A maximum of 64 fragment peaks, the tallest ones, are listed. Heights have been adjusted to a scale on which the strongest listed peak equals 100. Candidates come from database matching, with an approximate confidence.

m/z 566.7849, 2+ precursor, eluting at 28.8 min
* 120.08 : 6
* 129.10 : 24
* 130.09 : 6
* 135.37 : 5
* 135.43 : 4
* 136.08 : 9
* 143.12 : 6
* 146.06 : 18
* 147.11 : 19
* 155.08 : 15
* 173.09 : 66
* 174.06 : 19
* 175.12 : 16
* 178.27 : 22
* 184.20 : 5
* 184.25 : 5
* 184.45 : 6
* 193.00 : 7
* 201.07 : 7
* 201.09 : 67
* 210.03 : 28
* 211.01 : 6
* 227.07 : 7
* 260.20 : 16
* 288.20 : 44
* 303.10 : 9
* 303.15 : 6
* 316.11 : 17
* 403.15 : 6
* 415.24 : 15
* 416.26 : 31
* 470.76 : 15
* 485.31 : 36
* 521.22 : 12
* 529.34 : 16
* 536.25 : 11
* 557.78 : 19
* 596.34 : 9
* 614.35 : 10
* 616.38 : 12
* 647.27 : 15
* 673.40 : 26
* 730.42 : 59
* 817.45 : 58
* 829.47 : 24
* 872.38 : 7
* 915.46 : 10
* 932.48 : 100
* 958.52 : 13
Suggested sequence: AEDSGGSLGALR 0.99
Modified residues: none
Elemental formula: C45H77N15O19
Calculated mass: 1131.5520 Da
Precursor mass error: +2.9 ppm
Bonds covered: 9 of 11
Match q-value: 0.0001
Protein's organism: Mus musculus
Residues the ladder does not order: A1-E2, G9-A10
Peak identities:
mz,ion
173.09,a2
175.12,y1
201.09,b2
288.20,y2
316.11,b3
403.15,b4
416.26,y4
529.34,y5
557.78,p-H2O^2+
616.38,y6
673.40,y7
730.42,y8
817.45,y9
915.46,y10-NH3
932.48,y10

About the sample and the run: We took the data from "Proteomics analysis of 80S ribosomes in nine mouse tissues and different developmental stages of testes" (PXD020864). The sample derives from Mus musculus. Recorded for this sample: material: brain; time: adult; extract: 80S ribosome (monosome) proteins. The protease used was trypsin. Instrument: Orbitrap Fusion Lumos (fragmentation by HCD).